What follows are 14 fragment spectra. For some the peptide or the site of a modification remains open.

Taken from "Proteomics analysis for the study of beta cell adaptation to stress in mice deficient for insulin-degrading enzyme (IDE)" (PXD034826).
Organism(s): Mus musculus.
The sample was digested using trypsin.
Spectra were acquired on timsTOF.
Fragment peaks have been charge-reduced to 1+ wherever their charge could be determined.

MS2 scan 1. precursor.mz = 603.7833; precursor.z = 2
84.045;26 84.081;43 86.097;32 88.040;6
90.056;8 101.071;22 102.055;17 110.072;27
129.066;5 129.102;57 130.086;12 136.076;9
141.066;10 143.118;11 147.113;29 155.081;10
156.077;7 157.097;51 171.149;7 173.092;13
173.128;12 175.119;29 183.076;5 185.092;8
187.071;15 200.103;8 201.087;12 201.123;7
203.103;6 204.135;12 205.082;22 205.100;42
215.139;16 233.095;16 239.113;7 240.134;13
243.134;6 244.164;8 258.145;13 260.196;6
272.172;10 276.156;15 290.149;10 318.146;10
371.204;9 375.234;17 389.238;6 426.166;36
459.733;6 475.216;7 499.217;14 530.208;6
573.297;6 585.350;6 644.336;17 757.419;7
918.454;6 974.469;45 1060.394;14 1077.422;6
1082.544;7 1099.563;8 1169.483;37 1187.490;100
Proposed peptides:
* TMGC[Carbamidomethyl]LATTHSK - very strong
Theoretical neutral mass: 1205.5533 Da
Error: -1.0 ppm
Cleavages seen: 6 of 10
Source protein: 4-aminobutyrate aminotransferase, mitochondrial (Abat, P61922)
Peaks accounted for: imm(K-NH3) at 84.08, imm(L/I) at 86.10, imm(H) at 110.07, y1-H2O at 129.10, y1-NH3 at 130.09, y1 at 147.11, a2 at 205.10, b2 at 233.10, y3 at 371.20, y5 at 573.30, y6 at 644.34, y7 at 757.42, y9 at 974.47

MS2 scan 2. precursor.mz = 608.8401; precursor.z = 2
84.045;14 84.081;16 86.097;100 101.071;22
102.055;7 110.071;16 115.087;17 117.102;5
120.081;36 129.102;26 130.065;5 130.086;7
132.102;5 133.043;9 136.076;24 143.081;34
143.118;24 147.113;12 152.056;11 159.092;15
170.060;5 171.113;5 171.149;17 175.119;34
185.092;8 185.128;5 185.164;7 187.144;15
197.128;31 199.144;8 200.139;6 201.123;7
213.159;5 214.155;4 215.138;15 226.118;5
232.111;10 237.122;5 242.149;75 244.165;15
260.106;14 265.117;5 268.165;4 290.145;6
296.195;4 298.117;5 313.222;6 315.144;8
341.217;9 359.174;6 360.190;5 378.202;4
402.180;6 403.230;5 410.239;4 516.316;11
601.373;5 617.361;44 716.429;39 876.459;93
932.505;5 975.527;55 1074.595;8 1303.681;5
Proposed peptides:
* AAVVC[Carbamidomethyl]VTLLDR - very strong
Theoretical neutral mass: 1215.6645 Da
Error: +0.9 ppm
Cleavages seen: 9 of 10
Peaks accounted for: imm(L/I) at 86.10, a2 at 115.09, imm(C(cam)) at 133.04, b2 at 143.08, int(AV-CO) at 143.12, int(AV) at 171.11, int(VV-CO) at 171.15, y1 at 175.12, int(TL-CO) at 187.14, int(TL-H2O) at 197.13, int(VV) at 199.14, int(VT) at 201.12, a3 at 214.16, int(TL) at 215.14, int(VC[Carbamidomethyl]-CO) at 232.11, b3 at 242.15, int(VC[Carbamidomethyl]) at 260.11, y2 at 290.15, a4 at 313.22, b4 at 341.22, int(VVC[Carbamidomethyl]) at 359.17, y3 at 403.23, y4 at 516.32, y5 at 617.36, y6 at 716.43, y7 at 876.46, y8 at 975.53, y9 at 1074.60

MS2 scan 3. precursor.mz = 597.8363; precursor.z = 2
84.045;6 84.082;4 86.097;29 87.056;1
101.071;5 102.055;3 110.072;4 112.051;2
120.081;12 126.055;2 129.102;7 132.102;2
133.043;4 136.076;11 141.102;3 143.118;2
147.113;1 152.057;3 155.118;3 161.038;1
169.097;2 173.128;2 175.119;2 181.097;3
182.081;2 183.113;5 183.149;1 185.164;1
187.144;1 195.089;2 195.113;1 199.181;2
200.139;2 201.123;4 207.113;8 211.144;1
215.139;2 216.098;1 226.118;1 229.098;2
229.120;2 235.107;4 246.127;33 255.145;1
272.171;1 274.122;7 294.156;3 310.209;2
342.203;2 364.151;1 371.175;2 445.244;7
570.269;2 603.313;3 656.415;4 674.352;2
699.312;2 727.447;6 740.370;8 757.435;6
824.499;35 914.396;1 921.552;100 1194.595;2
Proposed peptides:
* IC[Carbamidomethyl]PIPPKNQK - weak
* IC[Carbamidomethyl]PPIPKNQK - very weak
These differ by one swap of neighbours.
Peaks accounted for under the best match: imm(Q-NH3) at 84.05, imm(K-NH3) at 84.08, imm(L/I) at 86.10, imm(N) at 87.06, imm(Q) at 101.07, y1-H2O at 129.10, imm(C(cam)) at 133.04, y1 at 147.11, int(PI-CO) at 183.15, int(PP) at 195.11, int(PI) at 211.14, a2 at 246.13, b2 at 274.12, b3 at 371.18, y7 at 824.50, y8 at 921.55

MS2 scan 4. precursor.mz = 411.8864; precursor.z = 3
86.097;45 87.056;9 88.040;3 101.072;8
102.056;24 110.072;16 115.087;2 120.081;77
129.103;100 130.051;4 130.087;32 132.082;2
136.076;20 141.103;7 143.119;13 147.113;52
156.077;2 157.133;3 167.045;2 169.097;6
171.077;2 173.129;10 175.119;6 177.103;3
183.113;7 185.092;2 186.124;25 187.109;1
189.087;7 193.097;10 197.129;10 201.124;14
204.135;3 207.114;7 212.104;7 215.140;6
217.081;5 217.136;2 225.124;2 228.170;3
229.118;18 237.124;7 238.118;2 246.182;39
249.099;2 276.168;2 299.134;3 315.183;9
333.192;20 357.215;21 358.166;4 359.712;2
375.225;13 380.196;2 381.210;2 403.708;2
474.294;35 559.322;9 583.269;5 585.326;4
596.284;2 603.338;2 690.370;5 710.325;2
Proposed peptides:
* GKFPNSEVEVK - very strong
Theoretical neutral mass: 1232.6401 Da
Error: -2.2 ppm
Cleavages seen: 8 of 10
Source protein: Carboxypeptidase A1 (Cpa1, Q7TPZ8)
Peaks accounted for: imm(N) at 87.06, imm(E) at 102.06, imm(F) at 120.08, y1-H2O at 129.10, y1-NH3 at 130.09, y1 at 147.11, b2-NH3 at 169.10, b2 at 186.12, int(SE-CO) at 189.09, int(EV-CO) at 201.12, b4-NH3++ at 207.11, int(PN) at 212.10, int(SE) at 217.08, y2-H2O at 228.17, int(EV) at 229.12, y2 at 246.18, int(PNS) at 299.13, b3-H2O at 315.18, b3 at 333.19, y3-H2O at 357.22, y3 at 375.23, y4 at 474.29, y5-H2O at 585.33, y5 at 603.34, y6 at 690.37

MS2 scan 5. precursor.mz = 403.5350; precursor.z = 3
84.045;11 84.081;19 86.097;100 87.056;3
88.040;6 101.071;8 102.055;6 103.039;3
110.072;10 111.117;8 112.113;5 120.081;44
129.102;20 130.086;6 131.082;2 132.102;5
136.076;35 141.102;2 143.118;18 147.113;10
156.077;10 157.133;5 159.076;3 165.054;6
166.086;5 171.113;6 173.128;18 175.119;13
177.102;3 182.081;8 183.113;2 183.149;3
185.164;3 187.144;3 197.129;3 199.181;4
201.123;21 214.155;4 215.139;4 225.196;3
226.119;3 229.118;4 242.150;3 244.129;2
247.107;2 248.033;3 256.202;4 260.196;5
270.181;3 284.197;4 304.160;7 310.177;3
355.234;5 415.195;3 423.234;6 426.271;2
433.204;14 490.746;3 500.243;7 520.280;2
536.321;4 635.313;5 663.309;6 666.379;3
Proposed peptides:
* DIRDYLEER - very strong
Theoretical neutral mass: 1207.5833 Da
Error: -0.1 ppm
Cleavages seen: 6 of 8
Source protein: Selenocysteine lyase (Scly, Q9JLI6)
Peaks accounted for: imm(E-H2O) at 84.05, imm(L/I) at 86.10, a1 at 88.04, imm(E) at 102.06, imm(Y) at 136.08, y1 at 175.12, a2 at 201.12, b2 at 229.12, y2 at 304.16, y3-H2O at 415.20, y3 at 433.20, y7++ at 490.75, b4 at 500.24, a5 at 635.31, b5 at 663.31

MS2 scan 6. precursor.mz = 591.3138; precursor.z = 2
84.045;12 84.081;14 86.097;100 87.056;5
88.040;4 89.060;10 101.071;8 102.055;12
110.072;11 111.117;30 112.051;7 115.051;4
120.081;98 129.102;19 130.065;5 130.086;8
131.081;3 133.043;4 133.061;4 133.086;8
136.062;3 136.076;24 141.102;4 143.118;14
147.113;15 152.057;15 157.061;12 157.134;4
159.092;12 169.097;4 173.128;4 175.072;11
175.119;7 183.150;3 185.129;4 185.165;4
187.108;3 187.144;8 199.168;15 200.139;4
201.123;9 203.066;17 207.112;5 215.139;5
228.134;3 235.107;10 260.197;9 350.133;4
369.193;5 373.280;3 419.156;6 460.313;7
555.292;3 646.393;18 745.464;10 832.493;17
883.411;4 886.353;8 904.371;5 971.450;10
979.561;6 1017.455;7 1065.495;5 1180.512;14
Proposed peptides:
* SDFSVWSILK - very strong
Theoretical neutral mass: 1180.6128 Da
Error: +0.2 ppm
Cleavages seen: 8 of 9
Source protein: Oxysterol-binding protein-related protein 2 (Osbpl2, Q8BX94)
Peaks accounted for: imm(K-NH3) at 84.08, imm(L/I) at 86.10, imm(D) at 88.04, imm(F) at 120.08, y1-H2O at 129.10, y1-NH3 at 130.09, y1 at 147.11, imm(W) at 159.09, int(SV-H2O) at 169.10, int(SI-CO) at 173.13, a2 at 175.07, int(SV) at 187.11, int(SI) at 201.12, b2 at 203.07, int(FS-CO) at 207.11, int(FS) at 235.11, y2 at 260.20, b3 at 350.13, y3 at 373.28, b4-H2O at 419.16, y4 at 460.31, y5 at 646.39, y6 at 745.46, y7 at 832.49, y8 at 979.56

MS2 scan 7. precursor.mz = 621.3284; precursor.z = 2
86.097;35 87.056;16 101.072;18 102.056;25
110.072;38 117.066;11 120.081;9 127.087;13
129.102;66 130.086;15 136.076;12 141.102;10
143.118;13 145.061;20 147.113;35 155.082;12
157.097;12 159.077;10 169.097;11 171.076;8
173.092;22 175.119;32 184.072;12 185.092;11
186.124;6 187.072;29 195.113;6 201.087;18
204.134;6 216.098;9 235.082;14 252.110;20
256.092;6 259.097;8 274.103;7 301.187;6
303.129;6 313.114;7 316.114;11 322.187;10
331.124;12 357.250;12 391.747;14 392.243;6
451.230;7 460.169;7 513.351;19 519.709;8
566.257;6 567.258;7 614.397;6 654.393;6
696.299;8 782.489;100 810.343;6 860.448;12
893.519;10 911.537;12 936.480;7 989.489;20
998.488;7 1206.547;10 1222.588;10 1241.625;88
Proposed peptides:
* GSGEEPATPLRK - very strong
Theoretical neutral mass: 1240.6412 Da
Error: +0.9 ppm
Cleavages seen: 6 of 11
Source protein: Ran GTPase-activating protein 1 (Rangap1, Q6ZPH4)
Peaks accounted for: imm(L/I) at 86.10, imm(E) at 102.06, a2 at 117.07, y1-H2O at 129.10, y1-NH3 at 130.09, b2 at 145.06, y1 at 147.11, b3-H2O at 184.07, int(SGE-H2O) at 256.09, int(SGE) at 274.10, a4 at 303.13, b4-H2O at 313.11, int(GEE) at 316.11, b4 at 331.12, y7++ at 391.75, b5 at 460.17, y4 at 513.35, y5 at 614.40, y7 at 782.49, y8-H2O at 893.52, y8 at 911.54

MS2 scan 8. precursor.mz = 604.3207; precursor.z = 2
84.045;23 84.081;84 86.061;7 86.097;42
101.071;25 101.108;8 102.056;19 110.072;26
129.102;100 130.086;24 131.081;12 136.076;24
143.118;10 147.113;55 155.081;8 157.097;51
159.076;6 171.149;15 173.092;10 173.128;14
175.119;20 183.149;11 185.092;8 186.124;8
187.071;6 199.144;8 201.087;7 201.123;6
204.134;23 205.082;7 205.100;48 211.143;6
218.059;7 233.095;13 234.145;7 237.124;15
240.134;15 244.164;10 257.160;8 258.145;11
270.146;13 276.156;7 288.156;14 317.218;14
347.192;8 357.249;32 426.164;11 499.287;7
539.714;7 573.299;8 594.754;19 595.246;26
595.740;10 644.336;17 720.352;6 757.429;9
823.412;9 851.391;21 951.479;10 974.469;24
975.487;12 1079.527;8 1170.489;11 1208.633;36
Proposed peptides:
* KQQDSTYPIK - very strong
Theoretical neutral mass: 1206.6245 Da
Error: +2.0 ppm
Cleavages seen: 5 of 9
Source protein: Dolichyl-diphosphooligosaccharide--protein glycosyltransferase subunit STT3A (Stt3a, P46978)
Peaks accounted for: imm(Q-NH3) at 84.05, imm(K-NH3) at 84.08, imm(L/I) at 86.10, imm(Q) at 101.07, a1 at 101.11, y1-H2O at 129.10, y1-NH3 at 130.09, imm(Y) at 136.08, y1 at 147.11, b2-NH3 at 240.13, b2 at 257.16, y3 at 357.25, y7 at 823.41, b7 at 851.39, y8 at 951.48, y9 at 1079.53

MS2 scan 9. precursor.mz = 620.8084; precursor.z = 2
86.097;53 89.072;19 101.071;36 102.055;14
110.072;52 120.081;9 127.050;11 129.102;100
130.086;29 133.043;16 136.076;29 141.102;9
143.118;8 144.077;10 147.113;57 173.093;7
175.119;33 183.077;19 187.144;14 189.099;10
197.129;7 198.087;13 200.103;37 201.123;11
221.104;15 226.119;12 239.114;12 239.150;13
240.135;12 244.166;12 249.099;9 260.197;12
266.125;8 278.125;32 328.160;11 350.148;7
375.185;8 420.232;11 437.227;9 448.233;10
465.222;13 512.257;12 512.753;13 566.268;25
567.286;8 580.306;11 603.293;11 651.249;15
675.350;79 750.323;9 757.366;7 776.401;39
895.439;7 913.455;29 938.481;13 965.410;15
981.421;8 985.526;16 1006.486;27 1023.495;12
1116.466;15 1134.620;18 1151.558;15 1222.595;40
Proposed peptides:
* AQQHTPSAC[Carbamidomethyl]LK - very strong
Theoretical neutral mass: 1239.6030 Da
Error: -0.6 ppm
Cleavages seen: 7 of 10
Source protein: A-kinase anchor protein 13 (Akap13, E9Q394)
Peaks accounted for: imm(L/I) at 86.10, imm(Q) at 101.07, imm(H) at 110.07, y1-H2O at 129.10, y1-NH3 at 130.09, imm(C(cam)) at 133.04, y1 at 147.11, b2-NH3 at 183.08, b2 at 200.10, int(HT-H2O) at 221.10, int(HT) at 239.11, y2 at 260.20, int(QH) at 266.13, b3 at 328.16, y3 at 420.23, a4 at 437.23, b4 at 465.22, y9-H2O++ at 512.26, y9-NH3++ at 512.75, b5 at 566.27, y6 at 675.35, y7 at 776.40, y8-H2O at 895.44, y8 at 913.46, b9 at 981.42, y9-H2O at 1023.50, y10-H2O at 1151.56

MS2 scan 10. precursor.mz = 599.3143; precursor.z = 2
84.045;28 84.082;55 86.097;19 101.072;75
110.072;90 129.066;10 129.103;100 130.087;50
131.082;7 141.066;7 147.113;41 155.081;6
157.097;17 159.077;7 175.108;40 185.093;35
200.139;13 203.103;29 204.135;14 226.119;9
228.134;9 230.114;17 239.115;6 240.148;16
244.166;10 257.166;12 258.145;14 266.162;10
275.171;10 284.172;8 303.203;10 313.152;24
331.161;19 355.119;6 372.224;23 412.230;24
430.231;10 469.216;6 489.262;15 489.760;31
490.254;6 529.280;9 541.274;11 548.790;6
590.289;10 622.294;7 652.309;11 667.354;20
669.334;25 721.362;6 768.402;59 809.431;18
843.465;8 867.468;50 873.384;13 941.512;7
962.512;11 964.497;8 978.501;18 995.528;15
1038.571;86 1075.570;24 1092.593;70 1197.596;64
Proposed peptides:
* TTQVVQEHQK - very strong
Theoretical neutral mass: 1196.6149 Da
Error: -0.8 ppm
Cleavages seen: 9 of 9
Source protein: N-acetylgalactosamine-6-sulfatase (Galns, Q571E4)
Peaks accounted for: imm(E-H2O) at 84.05, imm(K-NH3) at 84.08, imm(Q) at 101.07, imm(H) at 110.07, y1-H2O at 129.10, y1-NH3 at 130.09, y1 at 147.11, a2 at 175.11, b2-H2O at 185.09, int(QV-CO) at 200.14, b2 at 203.10, int(QV) at 228.13, int(TQ) at 230.11, y2-NH3 at 258.15, y2 at 275.17, b3-H2O at 313.15, b3 at 331.16, y3 at 412.23, b4 at 430.23, y8-H2O++ at 489.26, y8-NH3++ at 489.76, y4 at 541.27, y9++ at 548.79, y5-NH3 at 652.31, y5 at 669.33, y6 at 768.40, y7 at 867.47, y8-NH3 at 978.50, y8 at 995.53

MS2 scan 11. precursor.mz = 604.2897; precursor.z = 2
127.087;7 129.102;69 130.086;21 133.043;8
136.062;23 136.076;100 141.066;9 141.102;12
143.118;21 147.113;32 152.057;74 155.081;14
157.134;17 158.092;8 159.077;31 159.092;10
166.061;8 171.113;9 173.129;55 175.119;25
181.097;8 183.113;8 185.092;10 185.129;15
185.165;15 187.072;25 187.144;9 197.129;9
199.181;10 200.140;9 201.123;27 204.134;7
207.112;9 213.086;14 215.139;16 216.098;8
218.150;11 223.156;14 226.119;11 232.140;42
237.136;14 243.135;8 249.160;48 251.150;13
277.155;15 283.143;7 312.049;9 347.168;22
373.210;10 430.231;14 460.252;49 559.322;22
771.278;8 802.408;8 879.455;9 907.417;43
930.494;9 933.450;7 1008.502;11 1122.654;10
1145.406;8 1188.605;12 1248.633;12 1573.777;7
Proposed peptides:
* KPGDHADGGEPK - weak
Peaks accounted for: y1-H2O at 129.10, y1-NH3 at 130.09, y1 at 147.11, y3 at 373.21, y4 at 430.23

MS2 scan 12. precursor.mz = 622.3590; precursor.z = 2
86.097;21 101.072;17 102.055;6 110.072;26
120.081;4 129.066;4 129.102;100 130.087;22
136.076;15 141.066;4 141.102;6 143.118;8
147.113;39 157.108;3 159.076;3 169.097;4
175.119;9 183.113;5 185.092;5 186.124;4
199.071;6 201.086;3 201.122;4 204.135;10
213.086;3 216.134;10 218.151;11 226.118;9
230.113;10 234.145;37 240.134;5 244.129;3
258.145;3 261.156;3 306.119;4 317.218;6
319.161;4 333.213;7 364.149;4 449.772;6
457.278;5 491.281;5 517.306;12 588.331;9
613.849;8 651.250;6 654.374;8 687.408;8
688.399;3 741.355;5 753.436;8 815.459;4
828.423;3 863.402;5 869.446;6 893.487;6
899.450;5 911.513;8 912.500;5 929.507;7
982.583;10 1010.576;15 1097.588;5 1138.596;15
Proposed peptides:
* RQLQQVGTVSK - very strong
Theoretical neutral mass: 1242.7044 Da
Error: -0.8 ppm
Cleavages seen: 5 of 10
Source protein: Mitochondrial amidoxime reducing component 2 (Mtarc2, Q922Q1)
Peaks accounted for: imm(L/I) at 86.10, imm(Q) at 101.07, y1-H2O at 129.10, y1-NH3 at 130.09, y1 at 147.11, y2-H2O at 216.13, y2 at 234.15, int(VGT-H2O) at 240.13, int(VGT) at 258.15, y3 at 333.21, y5 at 491.28, prec-NH3++ at 613.85, b5 at 654.37, b6 at 753.44, b8-H2O at 893.49, b8 at 911.51, a9 at 982.58, b9 at 1010.58

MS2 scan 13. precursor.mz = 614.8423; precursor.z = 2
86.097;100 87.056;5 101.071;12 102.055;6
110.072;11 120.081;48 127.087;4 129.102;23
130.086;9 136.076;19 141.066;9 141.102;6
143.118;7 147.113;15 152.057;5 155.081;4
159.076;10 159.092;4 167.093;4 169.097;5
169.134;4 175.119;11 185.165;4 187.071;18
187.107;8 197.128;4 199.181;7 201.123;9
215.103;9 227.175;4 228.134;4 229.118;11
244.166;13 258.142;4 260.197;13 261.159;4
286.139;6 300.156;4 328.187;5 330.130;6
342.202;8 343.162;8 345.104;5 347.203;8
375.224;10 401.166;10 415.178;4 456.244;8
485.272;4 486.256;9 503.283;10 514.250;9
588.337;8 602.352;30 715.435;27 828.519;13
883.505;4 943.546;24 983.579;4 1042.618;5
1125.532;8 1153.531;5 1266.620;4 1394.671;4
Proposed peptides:
* ADVDLIVQDLK - very strong
Theoretical neutral mass: 1227.6711 Da
Error: -0.8 ppm
Cleavages seen: 9 of 10
Source protein: Selenocysteine lyase (Scly, Q9JLI6)
Peaks accounted for: imm(L/I) at 86.10, imm(Q) at 101.07, y1-H2O at 129.10, y1-NH3 at 130.09, y1 at 147.11, a2 at 159.08, b2 at 187.07, int(DV-CO) at 187.11, int(LI-CO) at 199.18, int(DL-CO) at 201.12, int(DV) at 215.10, int(LI) at 227.18, int(VQ) at 228.13, int(DL) at 229.12, a3 at 258.14, y2 at 260.20, b3 at 286.14, int(VDL) at 328.19, int(DVD) at 330.13, int(DLI) at 342.20, int(VQD) at 343.16, y3 at 375.22, b4 at 401.17, int(IVQD) at 456.24, y4-H2O at 485.27, y4-NH3 at 486.26, y4 at 503.28, b5 at 514.25, y5 at 602.35, y6 at 715.44, y7 at 828.52, y8 at 943.55, y9 at 1042.62

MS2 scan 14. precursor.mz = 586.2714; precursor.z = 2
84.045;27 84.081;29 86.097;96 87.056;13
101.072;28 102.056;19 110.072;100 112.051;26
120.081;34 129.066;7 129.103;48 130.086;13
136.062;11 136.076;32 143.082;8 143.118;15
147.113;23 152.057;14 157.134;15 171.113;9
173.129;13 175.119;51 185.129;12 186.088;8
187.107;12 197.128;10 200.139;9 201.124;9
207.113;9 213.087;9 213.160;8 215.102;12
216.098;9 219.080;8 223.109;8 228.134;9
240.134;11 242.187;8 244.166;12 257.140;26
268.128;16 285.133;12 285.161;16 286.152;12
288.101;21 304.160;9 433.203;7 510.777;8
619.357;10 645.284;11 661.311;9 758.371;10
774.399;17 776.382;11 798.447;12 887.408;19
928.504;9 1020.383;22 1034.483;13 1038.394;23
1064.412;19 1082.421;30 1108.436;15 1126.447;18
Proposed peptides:
* HFEIPDEER - very strong
Theoretical neutral mass: 1170.5306 Da
Error: -2.0 ppm
Cleavages seen: 7 of 8
Source protein: Inositol polyphosphate 5-phosphatase OCRL (Ocrl, Q6NVF0)
Peaks accounted for: imm(E-H2O) at 84.05, imm(L/I) at 86.10, imm(E) at 102.06, imm(H) at 110.07, imm(F) at 120.08, y1 at 175.12, a2 at 257.14, b2 at 285.13, y2-H2O at 286.15, y2 at 304.16, y3 at 433.20, y5 at 645.28, y6 at 758.37, y7 at 887.41, y8 at 1034.48